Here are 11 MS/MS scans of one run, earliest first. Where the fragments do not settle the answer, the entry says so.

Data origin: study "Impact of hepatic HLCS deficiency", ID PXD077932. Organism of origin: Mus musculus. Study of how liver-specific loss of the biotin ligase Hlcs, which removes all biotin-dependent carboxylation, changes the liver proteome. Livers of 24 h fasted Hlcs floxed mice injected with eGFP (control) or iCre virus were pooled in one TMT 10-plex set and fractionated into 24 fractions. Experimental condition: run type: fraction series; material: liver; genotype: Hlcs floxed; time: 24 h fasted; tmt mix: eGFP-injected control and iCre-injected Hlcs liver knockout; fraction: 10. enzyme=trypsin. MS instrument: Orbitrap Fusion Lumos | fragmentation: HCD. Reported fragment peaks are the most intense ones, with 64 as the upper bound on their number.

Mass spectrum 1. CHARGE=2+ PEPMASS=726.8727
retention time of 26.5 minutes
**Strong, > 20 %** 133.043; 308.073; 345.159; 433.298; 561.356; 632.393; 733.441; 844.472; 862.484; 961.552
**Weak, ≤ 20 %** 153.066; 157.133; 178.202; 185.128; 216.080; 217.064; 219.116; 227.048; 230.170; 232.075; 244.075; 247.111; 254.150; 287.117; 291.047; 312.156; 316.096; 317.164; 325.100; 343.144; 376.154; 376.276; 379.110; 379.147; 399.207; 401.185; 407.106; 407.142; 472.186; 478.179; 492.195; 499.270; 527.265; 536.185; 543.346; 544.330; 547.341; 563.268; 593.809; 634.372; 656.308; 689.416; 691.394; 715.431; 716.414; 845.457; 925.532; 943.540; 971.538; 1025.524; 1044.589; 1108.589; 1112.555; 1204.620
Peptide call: LAC(cam)M(ox)VETAQGK(tmt), probability 99%
Peak assignments: Imm-C(cam) at 133.043 | a2 at 157.133 | b2 at 185.128 | int M(ox)V-CO at 219.116 | tag ion at 230.170 | int AC(cam) at 232.075 | int M(ox)V at 247.111 | int C(cam)M(ox) at 308.073 | a3 at 317.164 | b3 at 345.159 | int M(ox)VE at 376.154 | y1 at 376.276 | int AC(cam)M(ox) at 379.110 | int C(cam)M(ox)V at 407.142 | y2 at 433.298 | int AC(cam)M(ox)V at 478.179 | b4 at 492.195 | b5-CH4SO at 527.265 | int C(cam)M(ox)VE at 536.185 | y3-H2O at 543.346 | y3-NH3 at 544.330 | y3 at 561.356 | y4 at 632.393 | b6-CH4SO at 656.308 | y5-H2O at 715.431 | y5-NH3 at 716.414 | y5 at 733.441 | y6-H2O at 844.472 | y6-NH3 at 845.457 | y6 at 862.484 | y7-H2O at 943.540 | y7 at 961.552 | y8-CH4SO at 1044.589 | y8 at 1108.589 | y9-CH4SO at 1204.620

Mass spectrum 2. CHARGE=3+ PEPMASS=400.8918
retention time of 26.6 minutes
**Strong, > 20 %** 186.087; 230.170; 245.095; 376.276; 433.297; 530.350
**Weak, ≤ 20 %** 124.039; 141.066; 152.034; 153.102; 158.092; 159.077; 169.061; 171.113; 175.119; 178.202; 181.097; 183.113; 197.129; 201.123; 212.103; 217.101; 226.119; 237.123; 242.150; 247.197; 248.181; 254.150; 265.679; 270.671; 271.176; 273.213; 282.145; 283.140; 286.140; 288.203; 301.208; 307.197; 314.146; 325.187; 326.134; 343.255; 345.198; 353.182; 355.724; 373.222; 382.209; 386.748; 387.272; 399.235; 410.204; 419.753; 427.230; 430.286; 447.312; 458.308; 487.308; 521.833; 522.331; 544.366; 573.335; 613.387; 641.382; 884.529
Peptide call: GQIGAPM(ox)PGK(tmt), probability 95%
Peak assignments: a2 at 158.092 | b2-NH3 at 169.061 | int IG at 171.113 | b2 at 186.087 | int PM(ox)-CO at 217.101 | int GAP at 226.119 | tag ion at 230.170 | int QI at 242.150 | int PM(ox) at 245.095 | y3++ at 265.679 | a3 at 271.176 | b3-NH3 at 282.145 | y1 at 376.276 | a5 at 399.235 | b5-NH3 at 410.204 | b5 at 427.230 | y2 at 433.297 | y3 at 530.350 | y4-CH4SO at 613.387

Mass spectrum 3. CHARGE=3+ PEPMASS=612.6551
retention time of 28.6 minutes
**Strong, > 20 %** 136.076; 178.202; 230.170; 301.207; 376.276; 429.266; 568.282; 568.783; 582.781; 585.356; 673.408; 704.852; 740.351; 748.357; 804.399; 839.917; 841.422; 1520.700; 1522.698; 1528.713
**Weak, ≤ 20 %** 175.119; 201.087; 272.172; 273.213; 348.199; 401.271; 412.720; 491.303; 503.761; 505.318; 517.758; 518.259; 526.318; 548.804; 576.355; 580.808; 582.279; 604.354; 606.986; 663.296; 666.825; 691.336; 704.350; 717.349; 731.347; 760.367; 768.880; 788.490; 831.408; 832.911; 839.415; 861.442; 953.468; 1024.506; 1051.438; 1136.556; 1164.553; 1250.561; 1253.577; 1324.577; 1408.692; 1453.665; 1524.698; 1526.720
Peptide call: (tmt)-AQPSQAAEEPAEK(tmt) with a sodium ion in place of a proton (+21.982 Da) (unlocalised), probability 90%
Peak assignments: tag ion at 230.170 | a1 at 273.213 | b1 at 301.207 | y1 at 376.276 | a2 at 401.271 | b2 at 429.266 | y2 at 505.318 | b3 at 526.318 | y3 at 576.355 | y4 at 673.408 | y11++ at 704.350 | y6 at 953.468 | y7 at 1024.506

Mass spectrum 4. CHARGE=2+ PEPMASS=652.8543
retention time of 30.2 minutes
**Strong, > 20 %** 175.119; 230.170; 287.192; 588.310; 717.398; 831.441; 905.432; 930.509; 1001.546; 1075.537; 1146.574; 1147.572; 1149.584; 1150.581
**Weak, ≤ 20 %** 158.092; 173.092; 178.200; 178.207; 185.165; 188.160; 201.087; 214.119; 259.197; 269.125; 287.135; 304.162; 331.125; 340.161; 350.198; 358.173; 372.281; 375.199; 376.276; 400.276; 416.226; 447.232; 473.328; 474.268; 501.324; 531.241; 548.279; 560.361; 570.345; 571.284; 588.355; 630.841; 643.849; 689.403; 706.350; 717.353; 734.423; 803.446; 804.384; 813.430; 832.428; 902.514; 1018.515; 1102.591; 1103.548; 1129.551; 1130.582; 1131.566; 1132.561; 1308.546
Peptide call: (tmt)-GITSENVAER, probability 99%
Peak assignments: y1-NH3 at 158.092 | int AE-CO at 173.092 | y1 at 175.119 | int AE at 201.087 | int NV at 214.119 | tag ion at 230.170 | a1 at 259.197 | y2-NH3 at 287.135 | b1 at 287.192 | y2 at 304.162 | int SEN at 331.125 | y3-NH3 at 358.173 | a2 at 372.281 | y3 at 375.199 | b2 at 400.276 | a3 at 473.328 | y4 at 474.268 | b3 at 501.324 | a4 at 560.361 | b4-H2O at 570.345 | y5-NH3 at 571.284 | y5 at 588.310 | b4 at 588.355 | p-H2O++ at 643.849 | a5 at 689.403 | y6 at 717.353 | b5 at 717.398 | a6 at 803.446 | y7 at 804.384 | b6-H2O at 813.430 | b6 at 831.441 | a7 at 902.514 | y8 at 905.432 | b7 at 930.509 | b8 at 1001.546 | y9 at 1018.515 | a9 at 1102.591 | b9 at 1130.582

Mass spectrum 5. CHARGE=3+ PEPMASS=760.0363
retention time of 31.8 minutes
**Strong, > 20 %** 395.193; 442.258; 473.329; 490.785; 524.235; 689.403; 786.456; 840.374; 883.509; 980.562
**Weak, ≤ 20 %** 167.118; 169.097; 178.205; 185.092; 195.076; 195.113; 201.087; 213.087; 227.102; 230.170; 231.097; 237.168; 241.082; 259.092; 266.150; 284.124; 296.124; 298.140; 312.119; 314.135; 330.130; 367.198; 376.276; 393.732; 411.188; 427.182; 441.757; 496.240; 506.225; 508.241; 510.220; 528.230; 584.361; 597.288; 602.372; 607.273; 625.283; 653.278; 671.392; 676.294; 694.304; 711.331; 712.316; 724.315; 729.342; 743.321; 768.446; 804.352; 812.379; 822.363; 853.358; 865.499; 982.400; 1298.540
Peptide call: EEAEPPAEETSQPPPSEPK(tmt), probability 99%
Peak assignments: int PP-CO at 167.118 | int PA at 169.097 | int PS at 185.092 | int PP at 195.113 | int EA at 201.087 | int EP at 227.102 | tag ion at 230.170 | a2 at 231.097 | y2++ at 237.168 | b2-H2O at 241.082 | b2 at 259.092 | int PPA at 266.150 | int PSE-H2O at 296.124 | int AEP at 298.140 | b3-H2O at 312.119 | int PSE at 314.135 | b3 at 330.130 | y1 at 376.276 | y5++ at 393.732 | int AEPP at 395.193 | int PPSE at 411.188 | int EAEP at 427.182 | y6++ at 442.258 | y2 at 473.329 | y7++ at 490.785 | int PPPSE at 508.241 | int PPAEE at 524.235 | int PAEET at 528.230 | y3-H2O at 584.361 | y3 at 602.372 | a6 at 625.283 | b6 at 653.278 | y4-H2O at 671.392 | y4 at 689.403 | b7 at 724.315 | y5-H2O at 768.446 | y5 at 786.456 | b8 at 853.358 | y6-H2O at 865.499 | y6 at 883.509 | y7 at 980.562 | b9 at 982.400 | b12 at 1298.540

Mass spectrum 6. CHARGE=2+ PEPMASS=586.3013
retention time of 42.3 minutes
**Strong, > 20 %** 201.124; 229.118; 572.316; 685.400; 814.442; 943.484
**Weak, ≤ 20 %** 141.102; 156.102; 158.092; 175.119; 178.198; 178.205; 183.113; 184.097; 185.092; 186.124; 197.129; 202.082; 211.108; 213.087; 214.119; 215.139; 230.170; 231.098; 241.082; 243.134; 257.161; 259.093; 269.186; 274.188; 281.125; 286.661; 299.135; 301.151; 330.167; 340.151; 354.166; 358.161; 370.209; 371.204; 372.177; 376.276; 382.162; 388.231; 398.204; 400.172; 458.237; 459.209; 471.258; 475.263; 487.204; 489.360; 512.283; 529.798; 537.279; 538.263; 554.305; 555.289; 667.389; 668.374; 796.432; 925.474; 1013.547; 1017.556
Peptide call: DLEEIPSNVR, probability 99%
Peak assignments: y1-NH3 at 158.092 | y1 at 175.119 | int PS at 185.092 | int NV-CO at 186.124 | a2 at 201.124 | int SN at 202.082 | b2-H2O at 211.108 | int NV at 214.119 | int LE-CO at 215.139 | b2 at 229.118 | int EE-CO at 231.098 | int EE-H2O at 241.082 | int LE at 243.134 | y2-NH3 at 257.161 | int EE at 259.093 | y2 at 274.188 | int PSN-H2O at 281.125 | y5++ at 286.661 | int PSN at 299.135 | int SNV at 301.151 | a3 at 330.167 | b3-H2O at 340.151 | int LEE-H2O at 354.166 | b3 at 358.161 | y3-NH3 at 371.204 | int LEE at 372.177 | y3 at 388.231 | int PSNV at 398.204 | y4-NH3 at 458.237 | a4 at 459.209 | y4 at 475.263 | b4 at 487.204 | y5-H2O at 554.305 | y5-NH3 at 555.289 | y5 at 572.316 | y6-H2O at 667.389 | y6-NH3 at 668.374 | y6 at 685.400 | y7-H2O at 796.432 | y7 at 814.442 | y8-H2O at 925.474 | y8 at 943.484

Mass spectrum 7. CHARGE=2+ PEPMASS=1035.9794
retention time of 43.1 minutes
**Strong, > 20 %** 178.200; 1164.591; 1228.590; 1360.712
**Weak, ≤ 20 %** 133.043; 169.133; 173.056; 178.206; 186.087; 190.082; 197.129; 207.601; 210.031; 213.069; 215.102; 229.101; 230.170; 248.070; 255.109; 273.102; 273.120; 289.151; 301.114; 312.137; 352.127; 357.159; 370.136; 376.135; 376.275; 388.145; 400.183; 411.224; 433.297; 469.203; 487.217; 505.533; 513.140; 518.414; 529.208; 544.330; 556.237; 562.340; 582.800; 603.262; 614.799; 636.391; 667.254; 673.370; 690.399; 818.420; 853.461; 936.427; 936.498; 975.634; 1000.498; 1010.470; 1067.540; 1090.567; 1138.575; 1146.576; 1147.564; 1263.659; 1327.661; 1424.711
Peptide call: VDGQSC(cam)PVPMM(ox)YQEGK(tmt), probability 95%; alternatively VDGQSC(cam)PVPM(ox)MYQEGK(tmt), probability 5%
The fragments leave the site open.
Peak assignments under the best match: Imm-C(cam) at 133.043 | b2 at 215.102 | tag ion at 230.170 | int GQS-H2O at 255.109 | int GQS at 273.120 | int DGQ at 301.114 | int C(cam)PV at 357.159 | int PMM(ox) at 376.135 | y1 at 376.275 | int DGQS at 388.145 | b4 at 400.183 | y2 at 433.297 | b5-H2O at 469.203 | b5 at 487.217 | y3-H2O at 544.330 | y3 at 562.340 | y8-CH4SO++ at 582.800 | y8++ at 614.799 | int PMM(ox)YQ at 667.254 | y4-NH3 at 673.370 | y4 at 690.399 | y5 at 853.461 | y6-CH4SO at 936.498 | y6 at 1000.498 | y7-CH4SO at 1067.540 | y8-CH4SO at 1164.591 | y8 at 1228.590 | y9-CH4SO at 1263.659 | y9 at 1327.661 | y10-CH4SO at 1360.712 | y10 at 1424.711

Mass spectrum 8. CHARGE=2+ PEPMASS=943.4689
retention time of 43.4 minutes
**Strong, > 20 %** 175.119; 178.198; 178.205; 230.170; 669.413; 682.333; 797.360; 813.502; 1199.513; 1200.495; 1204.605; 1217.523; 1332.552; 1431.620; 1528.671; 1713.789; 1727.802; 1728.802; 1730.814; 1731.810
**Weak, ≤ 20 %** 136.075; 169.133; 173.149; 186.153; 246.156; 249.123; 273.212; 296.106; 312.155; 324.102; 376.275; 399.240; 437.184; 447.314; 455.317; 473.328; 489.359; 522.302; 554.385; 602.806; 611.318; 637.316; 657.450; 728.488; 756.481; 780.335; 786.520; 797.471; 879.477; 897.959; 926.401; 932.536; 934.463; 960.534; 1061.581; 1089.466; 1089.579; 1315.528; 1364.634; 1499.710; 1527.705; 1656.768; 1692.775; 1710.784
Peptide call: K(tmt)PVDQYEDC(cam)YLAR, probability 99%
Peak assignments: Imm-Y at 136.075 | y1 at 175.119 | tag ion at 230.170 | y2 at 246.156 | int C(cam)Y-CO at 296.106 | int PVD at 312.155 | int C(cam)Y at 324.102 | int C(cam)YL at 437.184 | b2 at 455.317 | y4 at 522.302 | b3 at 554.385 | b8++ at 602.806 | b4 at 669.413 | y5 at 682.333 | y6-NH3 at 780.335 | y6 at 797.360 | b5 at 797.471 | y7 at 926.401 | a6 at 932.536 | p-H2O++ at 934.463 | b6 at 960.534 | a7 at 1061.581 | y8 at 1089.466 | b7 at 1089.579 | y9-H2O at 1199.513 | y9-NH3 at 1200.495 | b8 at 1204.605 | y9 at 1217.523 | y10-NH3 at 1315.528 | y10 at 1332.552 | b9 at 1364.634 | y11 at 1431.620 | a10 at 1499.710 | b10 at 1527.705 | y12 at 1528.671

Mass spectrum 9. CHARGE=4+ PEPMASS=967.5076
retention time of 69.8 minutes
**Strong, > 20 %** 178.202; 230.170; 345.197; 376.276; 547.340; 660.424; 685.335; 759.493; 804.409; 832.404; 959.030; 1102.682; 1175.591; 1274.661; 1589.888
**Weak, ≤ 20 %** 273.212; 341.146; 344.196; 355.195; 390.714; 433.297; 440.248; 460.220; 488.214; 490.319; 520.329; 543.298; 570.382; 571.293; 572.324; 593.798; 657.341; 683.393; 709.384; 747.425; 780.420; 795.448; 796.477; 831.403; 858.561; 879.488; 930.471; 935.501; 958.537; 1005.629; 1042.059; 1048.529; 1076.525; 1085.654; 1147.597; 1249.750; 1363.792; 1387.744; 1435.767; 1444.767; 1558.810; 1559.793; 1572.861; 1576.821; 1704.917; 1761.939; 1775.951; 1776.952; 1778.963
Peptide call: (tmt)-DNLHAVFC(cam)LAENAVGPNATRPDDIHLLYSGK(tmt) with an M+1 precursor, probability 90%
Peak assignments: tag ion at 230.170 | b1 at 345.197 | b4++ at 355.195 | y1 at 376.276 | b5++ at 390.714 | y2 at 433.297 | b6++ at 440.248 | y3 at 520.329 | b3 at 572.324 | b8++ at 593.798 | y4 at 683.393 | b4 at 709.384 | b5 at 780.420 | y5 at 796.477 | b6 at 879.488 | y17++ at 1042.059

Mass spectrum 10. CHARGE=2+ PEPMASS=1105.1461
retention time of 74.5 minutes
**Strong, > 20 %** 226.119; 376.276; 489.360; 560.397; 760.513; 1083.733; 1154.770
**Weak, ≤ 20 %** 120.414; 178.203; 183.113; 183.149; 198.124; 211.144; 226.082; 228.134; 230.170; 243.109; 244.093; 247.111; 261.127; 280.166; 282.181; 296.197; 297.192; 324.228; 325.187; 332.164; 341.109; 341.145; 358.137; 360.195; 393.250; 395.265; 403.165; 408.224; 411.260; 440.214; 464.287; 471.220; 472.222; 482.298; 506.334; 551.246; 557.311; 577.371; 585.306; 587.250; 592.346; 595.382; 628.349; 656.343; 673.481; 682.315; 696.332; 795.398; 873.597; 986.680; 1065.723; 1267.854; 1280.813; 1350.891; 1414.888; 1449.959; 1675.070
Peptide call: INQDPQVM(ox)LAPLISIALK(tmt), probability 99%
Peak assignments: int PL-CO at 183.149 | int PQ-CO at 198.124 | int PL at 211.144 | int PQ at 226.119 | b2 at 228.134 | tag ion at 230.170 | int NQ at 243.109 | int QD at 244.093 | int VM(ox) at 247.111 | int M(ox)L at 261.127 | int LAP at 282.181 | int PLI at 324.228 | int PQV at 325.187 | int M(ox)LA at 332.164 | int QDP at 341.145 | int NQD at 358.137 | int VM(ox)L at 360.195 | y1 at 376.276 | int LAPL at 395.265 | int PLIS at 411.260 | int DPQV at 440.214 | b4 at 471.220 | int PQVM(ox) at 472.222 | y2 at 489.360 | b5-NH3 at 551.246 | y3 at 560.397 | int PQVM(ox)L at 585.306 | int PLISIA at 595.382 | int PQVM(ox)LA at 656.343 | y4 at 673.481 | b6 at 696.332 | y5 at 760.513 | b7 at 795.398 | y6 at 873.597 | y7 at 986.680 | y8-H2O at 1065.723 | y8 at 1083.733 | y9 at 1154.770 | y10 at 1267.854 | y11-CH4SO at 1350.891 | y11 at 1414.888 | y12-CH4SO at 1449.959 | y14-CH4SO at 1675.070

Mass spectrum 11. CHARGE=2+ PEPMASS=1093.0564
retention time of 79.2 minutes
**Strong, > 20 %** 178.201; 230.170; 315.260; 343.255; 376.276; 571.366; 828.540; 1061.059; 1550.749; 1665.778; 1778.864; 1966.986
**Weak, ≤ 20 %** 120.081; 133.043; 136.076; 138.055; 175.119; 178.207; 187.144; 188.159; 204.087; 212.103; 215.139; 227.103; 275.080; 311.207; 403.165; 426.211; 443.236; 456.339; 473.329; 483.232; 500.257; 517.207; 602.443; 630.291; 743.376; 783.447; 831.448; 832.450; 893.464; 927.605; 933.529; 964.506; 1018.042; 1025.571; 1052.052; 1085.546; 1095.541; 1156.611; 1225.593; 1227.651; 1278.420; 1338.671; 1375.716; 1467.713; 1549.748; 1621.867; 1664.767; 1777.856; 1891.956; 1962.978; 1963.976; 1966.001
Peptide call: (tmt)-LLDMELEM(ox)AFFVGPGNR with an M+1 precursor, probability 60%; alternatively (tmt)-LLDM(ox)ELEMAFFVGPGNR with an M+1 precursor, probability 40%
The fragments leave the site open.
Peak assignments under the best match: Imm-F at 120.081 | y1 at 175.119 | int GPG at 212.103 | tag ion at 230.170 | a1 at 315.260 | b1 at 343.255 | y4-NH3 at 426.211 | y4 at 443.236 | b2 at 456.339 | y5-NH3 at 483.232 | y5 at 500.257 | b3 at 571.366 | b5 at 831.448 | b5 13C at 832.450 | y8 at 893.464 | y9 at 964.506 | b8-CH4SO at 1156.611 | b9-CH4SO at 1227.651 | y14-CH4SO at 1549.748 | y14-CH4SO 13C at 1550.749 | y15-CH4SO at 1664.767 | y15-CH4SO 13C at 1665.778 | y16-CH4SO at 1777.856 | y16-CH4SO 13C at 1778.864